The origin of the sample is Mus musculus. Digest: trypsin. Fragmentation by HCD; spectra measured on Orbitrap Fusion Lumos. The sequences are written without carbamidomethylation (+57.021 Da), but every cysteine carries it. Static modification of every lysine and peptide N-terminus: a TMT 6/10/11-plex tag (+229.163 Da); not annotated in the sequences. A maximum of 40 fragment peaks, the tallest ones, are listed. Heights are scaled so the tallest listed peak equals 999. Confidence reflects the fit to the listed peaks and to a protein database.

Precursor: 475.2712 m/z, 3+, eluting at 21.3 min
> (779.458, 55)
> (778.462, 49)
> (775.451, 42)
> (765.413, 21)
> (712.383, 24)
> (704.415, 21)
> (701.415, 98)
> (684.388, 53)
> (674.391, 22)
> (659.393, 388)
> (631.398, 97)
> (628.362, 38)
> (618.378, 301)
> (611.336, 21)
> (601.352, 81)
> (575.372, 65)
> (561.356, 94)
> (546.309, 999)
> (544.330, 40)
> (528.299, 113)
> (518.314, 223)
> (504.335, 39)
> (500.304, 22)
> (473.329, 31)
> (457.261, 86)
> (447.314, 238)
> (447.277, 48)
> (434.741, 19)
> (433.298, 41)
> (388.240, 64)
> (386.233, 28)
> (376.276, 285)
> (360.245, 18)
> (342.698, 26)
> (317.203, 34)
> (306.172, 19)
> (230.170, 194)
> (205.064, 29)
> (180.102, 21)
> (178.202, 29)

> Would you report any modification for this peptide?
Yes, it is modified: oxidation on M6.

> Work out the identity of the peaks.
205.064 int. M[Oxidation]G
230.170 cleaved tag
317.203 b1
360.245 a2
376.276 y1
388.240 b2
447.277 a3
447.314 y2
457.261 b3-H2O
518.314 a4
528.299 b4-H2O
544.330 y3-NH3
546.309 b4
561.356 y3
601.352 y4-NH3
618.378 y4
631.398 a5
659.393 b5
701.415 y5-CH4SO
765.413 y5

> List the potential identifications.
SASAIM[Oxidation]GNAK
P(correct): 99%
Alternatives: none close

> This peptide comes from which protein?
Hemoglobin subunit beta-1 (Hbb-b1, P02088), residues 51 to 60 (other genes whose proteins hold it: 3).

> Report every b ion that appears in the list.
b1, b2, b4 and b5.

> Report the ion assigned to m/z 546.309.
For m/z 546.309, the assignment is b4: the first 4 residues (SASA), charge 1+.

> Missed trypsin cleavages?
No, none.